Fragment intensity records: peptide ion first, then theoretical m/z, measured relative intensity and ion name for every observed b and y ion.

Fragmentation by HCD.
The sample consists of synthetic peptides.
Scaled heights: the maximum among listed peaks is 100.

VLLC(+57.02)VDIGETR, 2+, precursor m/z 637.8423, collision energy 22
175.119 2 y1
213.160 72 b2
276.167 9 y2
326.244 24 b3
405.209 4 y3
462.231 27 y4
475.224 13 y8++
486.274 15 b4
531.766 100 y9++
575.315 12 y5
585.343 11 b5
588.308 16 y10++
690.342 42 y6
700.370 7 b6
789.410 36 y7
813.454 5 b7
949.441 54 y8
999.518 2 b9
1062.525 43 y9
1175.609 2 y10

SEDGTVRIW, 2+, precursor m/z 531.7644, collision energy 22
205.097 18 y1
217.082 64 b2
318.181 11 y2
332.109 19 b3
373.177 2 b7++
389.130 4 b4
423.727 3 y7++
429.719 2 b8++
474.282 19 y3
488.248 3 y8++
490.178 5 b5
573.351 21 y4
589.246 2 b6
674.398 10 y5
731.420 28 y6
745.348 13 b7
846.447 100 y7
858.432 19 b8

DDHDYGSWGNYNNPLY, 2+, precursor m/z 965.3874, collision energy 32
182.081 11 y1
295.165 26 y2
368.120 18 b3
392.218 100 y3
483.147 48 b4
506.261 9 y4
574.207 4 b10++
646.210 32 b5
655.739 15 b11++
703.232 31 b6
712.761 11 b12++
769.782 22 b13++
790.264 32 b7
818.308 7 b14++
976.343 20 b8
1033.365 14 b9
1147.408 27 b10
1310.471 9 b11
1424.514 7 b12
1538.557 7 b13

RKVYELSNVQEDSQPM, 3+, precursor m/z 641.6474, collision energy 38
150.058 6 y1
247.111 100 y2
285.203 1 b2
384.272 3 b3
395.235 1 b6++
438.751 1 b7++
495.772 8 b8++
545.306 7 b9++
547.335 3 b4
609.336 4 b10++
673.857 2 b11++
676.378 9 b5
731.370 3 b12++
789.462 6 b6
876.494 4 b7
990.537 13 b8
1089.605 9 b9
1217.664 4 b10

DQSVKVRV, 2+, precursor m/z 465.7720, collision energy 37
118.086 6 y1
244.093 37 b2
251.179 2 y4++
274.187 14 y2
300.713 3 y5++
331.125 11 b3
344.229 19 y6++
373.256 23 y3
407.233 5 b7++
408.259 13 y7++
501.351 53 y4
600.419 32 y5
687.451 100 y6

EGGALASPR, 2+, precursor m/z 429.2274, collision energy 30
175.119 8 y1
187.071 2 b2
244.093 5 b3
272.172 15 y2
315.130 4 b4
359.204 37 y3
430.241 100 y4
543.325 49 y5
614.362 8 y6
671.383 12 y7
728.405 8 y8

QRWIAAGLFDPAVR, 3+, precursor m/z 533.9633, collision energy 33
175.119 8 y1
221.642 14 y4++
274.187 3 y2
285.167 2 b2
328.187 3 b5++
345.224 4 y3
392.217 3 b7++
442.277 100 y4
471.246 4 b3
557.304 18 y5
584.330 8 b4
655.367 11 b5
704.373 28 y6
726.405 7 b6
783.426 40 b7
817.457 3 y7
874.478 7 y8
896.510 14 b8
945.515 3 y9
1158.605 2 b10

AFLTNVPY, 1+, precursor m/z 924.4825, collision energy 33
219.113 83 b2
279.134 100 y2
332.197 38 b3
378.202 9 y3
433.245 28 b4
547.287 17 b5
646.356 44 b6

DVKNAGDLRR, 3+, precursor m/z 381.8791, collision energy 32
175.119 52 y1
215.103 2 b2
222.656 100 y3++
280.169 2 y4++
308.680 4 y5++
331.220 2 y2
344.198 15 y6++
401.220 70 y7++
407.209 1 b8++
444.304 7 y3
465.267 81 y8++
514.802 3 y9++
585.299 2 b6
616.353 4 y5
687.390 4 y6
801.433 3 y7

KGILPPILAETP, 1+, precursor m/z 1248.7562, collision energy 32
299.208 4 b3
412.292 18 b4
509.345 15 b5
606.397 5 b6
719.481 31 b7
740.419 5 y7
832.565 33 b8
837.472 100 y8
903.603 21 b9
1032.645 21 b10
1133.693 30 b11

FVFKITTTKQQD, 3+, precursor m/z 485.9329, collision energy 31
134.045 25 y1
247.144 86 b2
262.103 14 y2
310.156 3 y5++
360.680 2 y6++
390.162 15 y3
394.213 5 b3
518.257 32 y4
522.307 6 b4
531.793 39 y9++
605.327 100 y10++
619.305 48 y5
635.392 10 b5
654.862 32 y11++
720.352 40 y6
736.439 5 b6
821.400 63 y7
934.484 50 y8
1062.579 4 y9

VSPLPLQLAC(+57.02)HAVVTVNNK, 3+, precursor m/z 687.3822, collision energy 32
147.113 4 y1
187.108 15 b2
261.156 6 y2
284.160 4 b3
375.199 12 y3
397.245 2 b4
474.267 6 y4
491.277 3 y9++
571.293 3 y10++
575.315 17 y5
606.811 3 y11++
663.353 7 y12++
674.383 11 y6
727.383 12 y13++
773.452 10 y7
783.925 9 y14++
832.451 100 y15++
844.489 11 y8
888.993 7 y16++
937.519 9 y17++
981.548 8 y9
1079.592 4 b10
1141.578 7 y10
1212.615 10 y11
1325.699 5 y12